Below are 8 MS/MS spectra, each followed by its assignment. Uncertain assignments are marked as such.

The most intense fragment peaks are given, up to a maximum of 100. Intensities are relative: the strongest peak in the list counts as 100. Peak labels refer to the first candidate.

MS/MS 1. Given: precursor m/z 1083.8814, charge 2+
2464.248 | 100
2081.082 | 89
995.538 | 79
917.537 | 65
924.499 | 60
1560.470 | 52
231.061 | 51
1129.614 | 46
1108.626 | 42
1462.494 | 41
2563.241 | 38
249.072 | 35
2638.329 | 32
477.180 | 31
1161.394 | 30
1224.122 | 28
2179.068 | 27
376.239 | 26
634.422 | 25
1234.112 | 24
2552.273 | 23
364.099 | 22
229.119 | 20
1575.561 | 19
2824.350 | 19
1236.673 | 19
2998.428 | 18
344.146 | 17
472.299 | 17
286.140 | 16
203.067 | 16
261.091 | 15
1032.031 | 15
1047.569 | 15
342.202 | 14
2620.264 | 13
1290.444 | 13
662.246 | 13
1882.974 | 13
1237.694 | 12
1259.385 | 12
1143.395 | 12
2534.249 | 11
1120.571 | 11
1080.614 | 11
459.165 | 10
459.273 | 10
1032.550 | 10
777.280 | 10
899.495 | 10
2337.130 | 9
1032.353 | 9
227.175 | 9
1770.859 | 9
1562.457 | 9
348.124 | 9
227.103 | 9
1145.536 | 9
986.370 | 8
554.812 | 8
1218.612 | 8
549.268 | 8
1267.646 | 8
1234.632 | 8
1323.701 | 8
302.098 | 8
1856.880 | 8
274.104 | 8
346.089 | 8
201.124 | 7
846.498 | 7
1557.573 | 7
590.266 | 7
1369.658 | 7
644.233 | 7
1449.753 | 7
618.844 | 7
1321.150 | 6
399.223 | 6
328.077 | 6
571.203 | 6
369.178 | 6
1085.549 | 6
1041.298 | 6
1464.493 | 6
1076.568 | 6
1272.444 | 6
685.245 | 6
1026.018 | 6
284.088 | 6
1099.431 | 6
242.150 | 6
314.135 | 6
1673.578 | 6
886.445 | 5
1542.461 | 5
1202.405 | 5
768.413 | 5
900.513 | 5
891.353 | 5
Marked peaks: a2 (203.07), b2 (231.06), b3-H2O (328.08), b3 (346.09), y8 (1032.35), y9-H2O (1143.40), y9 (1161.39), b13-H2O (1462.49)
Peptide: DDDEGMETLEEDTEESS(ph)R (unlikely) or DDDEGMETLEEDTEES(ph)SR (unlikely) or DDDEGMETLEEDT(ph)EESSR (unlikely)

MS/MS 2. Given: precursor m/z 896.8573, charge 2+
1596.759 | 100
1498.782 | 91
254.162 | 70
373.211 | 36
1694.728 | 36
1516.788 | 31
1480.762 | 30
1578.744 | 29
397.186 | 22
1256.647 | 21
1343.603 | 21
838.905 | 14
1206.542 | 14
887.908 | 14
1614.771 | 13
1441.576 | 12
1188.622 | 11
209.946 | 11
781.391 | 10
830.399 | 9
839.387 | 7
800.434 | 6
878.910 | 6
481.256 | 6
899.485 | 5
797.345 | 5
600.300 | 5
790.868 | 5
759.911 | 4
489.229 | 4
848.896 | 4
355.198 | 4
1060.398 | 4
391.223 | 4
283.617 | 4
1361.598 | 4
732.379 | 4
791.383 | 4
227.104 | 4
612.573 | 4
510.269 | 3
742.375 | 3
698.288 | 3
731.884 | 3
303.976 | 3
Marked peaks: b2 (254.16), y3-H2O (355.20), y3 (373.21), b3 (391.22), y6-H3PO4 (600.30), y6 (698.29), y7 (797.35), y9-H3PO4 (899.49), y13-H3PO4 (1441.58)
Peptide: RPHGS(ph)T(ph)LSVSAS(ph)PEK (possible) or RPHGS(ph)TLS(ph)VSAS(ph)PEK (unlikely)

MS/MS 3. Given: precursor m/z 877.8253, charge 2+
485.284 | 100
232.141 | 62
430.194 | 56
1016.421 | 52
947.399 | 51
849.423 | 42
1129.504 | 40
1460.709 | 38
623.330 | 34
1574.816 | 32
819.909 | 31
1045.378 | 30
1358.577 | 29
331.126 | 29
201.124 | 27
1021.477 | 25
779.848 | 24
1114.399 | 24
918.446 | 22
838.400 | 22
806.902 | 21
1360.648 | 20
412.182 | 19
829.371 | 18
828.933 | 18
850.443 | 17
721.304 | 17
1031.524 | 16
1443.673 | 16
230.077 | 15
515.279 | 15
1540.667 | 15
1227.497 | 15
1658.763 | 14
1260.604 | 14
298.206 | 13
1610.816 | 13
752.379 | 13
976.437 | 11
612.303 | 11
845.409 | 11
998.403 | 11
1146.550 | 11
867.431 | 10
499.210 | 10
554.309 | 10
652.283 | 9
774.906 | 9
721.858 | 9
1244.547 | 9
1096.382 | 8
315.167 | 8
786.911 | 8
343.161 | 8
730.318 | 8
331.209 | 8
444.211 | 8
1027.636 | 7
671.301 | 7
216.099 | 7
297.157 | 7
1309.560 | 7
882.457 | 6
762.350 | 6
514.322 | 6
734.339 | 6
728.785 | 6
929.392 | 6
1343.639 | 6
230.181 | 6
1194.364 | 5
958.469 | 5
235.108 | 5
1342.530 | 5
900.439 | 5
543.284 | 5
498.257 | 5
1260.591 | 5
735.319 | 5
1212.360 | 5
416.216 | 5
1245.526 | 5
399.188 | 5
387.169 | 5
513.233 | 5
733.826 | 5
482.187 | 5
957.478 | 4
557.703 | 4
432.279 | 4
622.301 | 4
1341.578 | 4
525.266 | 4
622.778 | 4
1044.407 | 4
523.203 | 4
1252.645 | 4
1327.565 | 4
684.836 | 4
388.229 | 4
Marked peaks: b2 (201.12), y2 (232.14), b3-H2O (297.16), b3 (315.17), TND internal (331.13), y3 (331.21), NDI internal (343.16), y4 (388.23), b4-H2O (412.18), b4 (430.19), TNDI internal (444.21), y5 (485.28), b5-H2O (525.27), b5 (543.28), y6-H3PO4 (554.31), y10-H3PO4++ (557.70), b6-H3PO4 (612.30), y6 (652.28), y7-H3PO4 (721.30), y13-H3PO4++ (728.79), b8-H3PO4 (838.40), y9-H3PO4 (947.40), y9 (1045.38), y10-H3PO4 (1114.40), y10-H2O (1194.36)
Peptide: VTNDIS(ph)PES(ph)S(ph)PGVGR (confident)
Theoretical neutral mass: 1753.6362 Da; Intensity explained: 37%; Protein match: Pericentriolar material 1 protein (PCM1, Q15154); Residues: 60-74

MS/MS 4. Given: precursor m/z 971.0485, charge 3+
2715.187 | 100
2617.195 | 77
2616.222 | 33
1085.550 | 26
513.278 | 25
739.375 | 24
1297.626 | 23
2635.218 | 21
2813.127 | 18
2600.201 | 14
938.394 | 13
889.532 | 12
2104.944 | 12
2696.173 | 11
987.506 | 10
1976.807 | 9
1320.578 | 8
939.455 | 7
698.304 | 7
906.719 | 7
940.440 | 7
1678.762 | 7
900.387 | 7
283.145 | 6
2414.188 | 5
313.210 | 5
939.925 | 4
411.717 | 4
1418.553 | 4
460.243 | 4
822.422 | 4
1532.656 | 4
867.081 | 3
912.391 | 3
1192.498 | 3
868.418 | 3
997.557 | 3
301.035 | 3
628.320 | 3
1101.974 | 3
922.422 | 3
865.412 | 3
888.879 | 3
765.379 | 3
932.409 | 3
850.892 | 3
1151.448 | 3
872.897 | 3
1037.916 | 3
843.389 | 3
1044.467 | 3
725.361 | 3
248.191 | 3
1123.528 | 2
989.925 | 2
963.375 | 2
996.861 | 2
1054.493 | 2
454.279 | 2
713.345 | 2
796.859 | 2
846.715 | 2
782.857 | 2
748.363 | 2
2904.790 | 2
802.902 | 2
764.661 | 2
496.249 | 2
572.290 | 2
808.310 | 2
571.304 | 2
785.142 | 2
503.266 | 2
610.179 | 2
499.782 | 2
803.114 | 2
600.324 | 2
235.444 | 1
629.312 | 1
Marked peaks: b2 (313.21), b7++ (411.72), b8++ (460.24), y5-NH3 (496.25), y5 (513.28), b4 (571.30), a5 (600.32), b5 (628.32), b12++ (698.30), b14-H3PO4++ (713.35), b6 (725.36), y7 (739.38), b15-H3PO4++ (796.86), b7 (822.42), y8 (868.42), y9-NH3 (922.42), prec-H3PO4+++ (938.39), y9 (939.46), b19-H3PO4++ (1037.92), y10 (1054.49), b10-H3PO4 (1085.55), b12-H3PO4 (1297.63), y14-H3PO4 (1418.55)
Peptide: RREEGPPPPS(ph)PDGAS(ph)S(ph)DAEPEPPSGR (probable)
Theoretical neutral mass: 2910.1260 Da; Intensity explained: 28%; Protein match: Structural maintenance of chromosomes protein 4 (SMC4, Q9NTJ3); Residues: 13-38

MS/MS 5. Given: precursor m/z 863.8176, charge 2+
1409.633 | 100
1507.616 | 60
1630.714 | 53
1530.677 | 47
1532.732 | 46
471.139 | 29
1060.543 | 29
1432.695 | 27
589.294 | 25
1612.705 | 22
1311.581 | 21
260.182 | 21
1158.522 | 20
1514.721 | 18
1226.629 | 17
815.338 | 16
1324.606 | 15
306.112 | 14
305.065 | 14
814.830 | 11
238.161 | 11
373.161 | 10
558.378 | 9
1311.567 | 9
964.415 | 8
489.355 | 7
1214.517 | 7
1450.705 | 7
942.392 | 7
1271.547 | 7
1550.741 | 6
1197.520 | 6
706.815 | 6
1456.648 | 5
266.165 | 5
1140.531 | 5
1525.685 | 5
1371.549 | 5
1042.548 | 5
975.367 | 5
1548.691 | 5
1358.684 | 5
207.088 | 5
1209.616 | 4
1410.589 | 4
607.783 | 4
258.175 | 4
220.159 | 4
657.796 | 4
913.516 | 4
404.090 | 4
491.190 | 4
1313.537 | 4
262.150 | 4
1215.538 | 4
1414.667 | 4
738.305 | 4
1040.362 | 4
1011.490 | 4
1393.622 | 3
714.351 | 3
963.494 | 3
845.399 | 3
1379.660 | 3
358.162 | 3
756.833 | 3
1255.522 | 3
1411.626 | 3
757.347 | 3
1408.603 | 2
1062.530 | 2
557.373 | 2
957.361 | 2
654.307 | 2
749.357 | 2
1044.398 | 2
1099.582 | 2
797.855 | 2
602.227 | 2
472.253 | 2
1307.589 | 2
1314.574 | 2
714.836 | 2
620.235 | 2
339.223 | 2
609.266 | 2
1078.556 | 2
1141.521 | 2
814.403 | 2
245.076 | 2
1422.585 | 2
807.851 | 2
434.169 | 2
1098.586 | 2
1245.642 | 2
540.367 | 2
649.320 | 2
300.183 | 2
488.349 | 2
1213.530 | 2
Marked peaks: b2-H3PO4 (207.09), y2 (262.15), b2 (305.07), b4-H3PO4 (471.14), y5 (589.29), prec-H3PO4++ (814.83), prec-H3PO4++ 13C (815.34), y9-H3PO4 (963.49), y8 (964.42), b9-H3PO4 (1040.36), y10-H3PO4 (1060.54), y10 (1158.52), y12-H3PO4 (1324.61), y12 (1422.59)
Peptide: HS(ph)PS(ph)PPPPT(ph)PTESR (likely)

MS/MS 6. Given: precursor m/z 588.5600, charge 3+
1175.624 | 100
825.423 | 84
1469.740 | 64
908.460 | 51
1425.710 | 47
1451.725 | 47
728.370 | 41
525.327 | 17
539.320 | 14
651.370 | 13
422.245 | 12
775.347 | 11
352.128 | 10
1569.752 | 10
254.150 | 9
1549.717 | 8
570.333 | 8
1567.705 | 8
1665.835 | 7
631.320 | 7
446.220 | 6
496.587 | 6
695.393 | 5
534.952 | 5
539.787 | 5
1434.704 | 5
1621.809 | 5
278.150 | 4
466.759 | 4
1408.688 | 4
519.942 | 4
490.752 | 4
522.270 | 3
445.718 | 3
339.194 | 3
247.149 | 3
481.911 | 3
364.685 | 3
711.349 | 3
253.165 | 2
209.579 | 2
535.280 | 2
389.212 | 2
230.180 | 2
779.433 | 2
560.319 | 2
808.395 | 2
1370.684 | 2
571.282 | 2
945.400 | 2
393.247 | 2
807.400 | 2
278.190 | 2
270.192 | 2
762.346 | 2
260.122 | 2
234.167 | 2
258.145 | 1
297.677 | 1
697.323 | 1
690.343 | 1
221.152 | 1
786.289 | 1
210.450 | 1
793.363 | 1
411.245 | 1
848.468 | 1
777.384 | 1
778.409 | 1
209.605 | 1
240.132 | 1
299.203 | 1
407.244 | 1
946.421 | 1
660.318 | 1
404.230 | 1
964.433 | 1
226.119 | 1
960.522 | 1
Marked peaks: b2-NH3 (253.17), b2 (270.19), y5-H3PO4++ (297.68), b3 (407.24), y3-NH3 (411.25), b4 (522.27), y4 (525.33), y6-H3PO4 (695.39), y6-H2O (775.35), b12-H2O++ (786.29), y6 (793.36)
Peptide: IRHDS(ph)S(ph)DTS(ph)PPRR (unlikely) or IRHDS(ph)SDT(ph)S(ph)PPRR (unlikely) or IRHDSS(ph)DT(ph)S(ph)PPRR (unlikely)

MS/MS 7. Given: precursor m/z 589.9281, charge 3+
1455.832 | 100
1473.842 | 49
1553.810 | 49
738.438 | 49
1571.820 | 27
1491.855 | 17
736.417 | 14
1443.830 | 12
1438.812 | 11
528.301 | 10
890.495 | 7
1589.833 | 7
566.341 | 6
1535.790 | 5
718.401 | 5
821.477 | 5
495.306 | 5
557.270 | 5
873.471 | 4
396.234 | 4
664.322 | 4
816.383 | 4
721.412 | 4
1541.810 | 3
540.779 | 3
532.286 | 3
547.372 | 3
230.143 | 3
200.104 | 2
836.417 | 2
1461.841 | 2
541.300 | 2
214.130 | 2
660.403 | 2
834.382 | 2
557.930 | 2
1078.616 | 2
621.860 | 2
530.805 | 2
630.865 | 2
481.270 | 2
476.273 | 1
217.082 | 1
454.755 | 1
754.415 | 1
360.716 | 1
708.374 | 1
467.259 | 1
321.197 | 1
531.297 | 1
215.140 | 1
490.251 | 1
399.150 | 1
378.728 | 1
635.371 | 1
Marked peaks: b2 (214.13), y3++ (230.14), y5-H3PO4++ (321.20), b4-H3PO4 (396.23), b5-H3PO4 (495.31), y4-H3PO4 (528.30), prec-H3PO4+++ (557.27), b6-H3PO4 (566.34), b6 (664.32), y6-H3PO4 (738.44), b8-H3PO4 (834.38), y6 (836.42)
Peptide: GRLS(ph)VAST(ph)PIS(ph)QRR (likely) or GRLS(ph)VAS(ph)TPIS(ph)QRR (unlikely)
Protein match: Nucleolar and spindle-associated protein 1 (NUSAP1, Q9BXS6); Residues: 237-250

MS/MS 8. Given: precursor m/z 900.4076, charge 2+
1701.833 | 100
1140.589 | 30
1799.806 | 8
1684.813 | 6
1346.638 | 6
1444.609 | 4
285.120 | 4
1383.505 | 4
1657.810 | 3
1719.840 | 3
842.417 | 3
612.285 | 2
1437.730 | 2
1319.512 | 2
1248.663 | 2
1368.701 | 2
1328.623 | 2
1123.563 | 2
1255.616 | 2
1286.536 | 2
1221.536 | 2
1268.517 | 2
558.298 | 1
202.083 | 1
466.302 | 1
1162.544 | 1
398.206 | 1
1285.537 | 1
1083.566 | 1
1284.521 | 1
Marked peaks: y5 (558.30), y10 (1083.57), y11-NH3 (1123.56), y11 (1140.59), y12 (1255.62), y13 (1368.70), y14-H3PO4 (1437.73), prec (1799.81)
Peptide: TYS(ph)IDGPNASRPQSAR (possible) or T(ph)YSIDGPNASRPQSAR (unlikely) or TY(ph)SIDGPNASRPQSAR (unlikely)
Protein match: Erbin (ERBIN, Q96RT1); Residues: 1131-1146

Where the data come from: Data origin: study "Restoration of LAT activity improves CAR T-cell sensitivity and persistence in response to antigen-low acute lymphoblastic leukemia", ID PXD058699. The specimen is from Homo sapiens. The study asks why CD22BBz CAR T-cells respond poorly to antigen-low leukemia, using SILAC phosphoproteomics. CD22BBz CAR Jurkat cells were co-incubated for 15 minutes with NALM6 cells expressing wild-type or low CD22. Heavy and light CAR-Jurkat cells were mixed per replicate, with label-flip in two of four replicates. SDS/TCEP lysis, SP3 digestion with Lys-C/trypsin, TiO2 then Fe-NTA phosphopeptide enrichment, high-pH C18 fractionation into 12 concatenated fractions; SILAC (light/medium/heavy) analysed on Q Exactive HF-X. The protein sample was treated with trypsin for digestion. Recorded on Q Exactive HF-X. The software merged each recognised isotope cluster into one peak at charge 1.